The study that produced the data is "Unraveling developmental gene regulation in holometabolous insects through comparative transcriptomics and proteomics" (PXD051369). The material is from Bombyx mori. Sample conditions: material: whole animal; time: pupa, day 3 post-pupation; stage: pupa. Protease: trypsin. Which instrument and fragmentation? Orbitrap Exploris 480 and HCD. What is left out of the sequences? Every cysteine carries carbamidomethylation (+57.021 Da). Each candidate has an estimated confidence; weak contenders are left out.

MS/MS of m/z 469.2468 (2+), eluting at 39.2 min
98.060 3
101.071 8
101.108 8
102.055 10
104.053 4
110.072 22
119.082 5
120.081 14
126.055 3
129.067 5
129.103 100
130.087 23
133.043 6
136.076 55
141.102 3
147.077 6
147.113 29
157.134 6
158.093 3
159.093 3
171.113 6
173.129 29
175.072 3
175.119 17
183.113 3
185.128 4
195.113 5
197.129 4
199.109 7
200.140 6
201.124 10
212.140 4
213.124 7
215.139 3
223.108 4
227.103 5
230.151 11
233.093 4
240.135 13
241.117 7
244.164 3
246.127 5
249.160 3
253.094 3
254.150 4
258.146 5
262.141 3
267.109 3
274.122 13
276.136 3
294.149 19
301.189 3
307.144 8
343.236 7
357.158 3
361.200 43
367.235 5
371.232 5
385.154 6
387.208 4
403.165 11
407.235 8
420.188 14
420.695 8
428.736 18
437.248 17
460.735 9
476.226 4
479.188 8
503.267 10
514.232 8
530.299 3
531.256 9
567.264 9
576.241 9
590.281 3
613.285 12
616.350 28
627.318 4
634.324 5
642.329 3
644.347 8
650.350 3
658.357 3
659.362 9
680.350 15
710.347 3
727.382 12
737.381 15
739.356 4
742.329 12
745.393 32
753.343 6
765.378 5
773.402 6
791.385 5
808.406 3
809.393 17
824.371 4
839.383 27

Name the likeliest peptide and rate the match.
KELCIM[+15.9949]K
Match confidence: very high

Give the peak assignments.
147.113 = y1 +K, 294.149 = y2 +M[+15.9949], 407.235 = y3 +I, 567.264 = y4 +C, 680.350 = y5 +L, 809.393 = y6 +E, 258.146 = b2 +KE, 371.232 = b3 +L, 531.256 = b4 +C, 644.347 = b5 +I, 791.385 = b6 +M[+15.9949], 129.103 = y1-H2O, 130.087 = y1-NH3, 745.393 = y6-CH4SO, 240.135 = b2-H2O, 241.117 = b2-NH3, 514.232 = b4-NH3, 627.318 = b5-NH3, 727.382 = b6-CH4SO, 101.108 = a1, 230.151 = a2, 343.236 = a3, 503.267 = a4, 616.350 = a5, 437.248 = p-CH4SO^2, 460.735 = p-NH3^2, 385.154 = ELC-H2O internal, 387.208 = LCI internal, 403.165 = ELC internal, 102.055 = E immonium, 104.053 = M immonium, 133.043 = C(cam) immonium

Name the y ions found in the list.
y1, y2, y3, y4, y5 and y6.

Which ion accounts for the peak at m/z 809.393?
m/z 809.393 is y6: the last 6 residues (ELCIMK), charge 1+.

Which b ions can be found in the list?
b2, b3, b4, b5 and b6.